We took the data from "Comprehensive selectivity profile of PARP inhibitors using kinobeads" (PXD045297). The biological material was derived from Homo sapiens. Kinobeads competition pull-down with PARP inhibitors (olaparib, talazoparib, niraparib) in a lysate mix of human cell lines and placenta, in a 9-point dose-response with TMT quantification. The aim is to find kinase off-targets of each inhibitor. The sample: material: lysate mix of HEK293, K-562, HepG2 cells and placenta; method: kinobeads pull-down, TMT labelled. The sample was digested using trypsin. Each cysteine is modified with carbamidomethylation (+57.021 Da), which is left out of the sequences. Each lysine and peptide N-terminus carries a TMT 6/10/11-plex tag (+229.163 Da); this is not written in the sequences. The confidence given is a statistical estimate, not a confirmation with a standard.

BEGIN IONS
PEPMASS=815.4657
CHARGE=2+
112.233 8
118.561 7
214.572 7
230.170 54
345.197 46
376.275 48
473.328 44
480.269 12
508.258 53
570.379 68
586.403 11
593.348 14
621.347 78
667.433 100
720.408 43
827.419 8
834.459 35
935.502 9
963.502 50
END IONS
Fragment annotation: 667.433 y4 | 621.347 b3 | 570.379 y3 | 230.170 tag ion | 508.258 b2 | 963.502 b6 | 376.275 y1 | 345.197 b1 | 473.328 y2 | 720.408 b4 | 834.459 b5 | 593.348 a3 | 480.269 a2 | 935.502 a6
Call: DYIVNEPPPK
Reliability: 99%
Alternatives: -
Modifications: only the fixed ones; Formula: C70[13C]8H122N14[15N]2O21; Theoretical neutral mass: 1628.9180 Da; Precursor error: -0.7 ppm; Matched intensity: 94%; Bond coverage: 9 of 9; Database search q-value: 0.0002; Observed mass: 1628.917 Da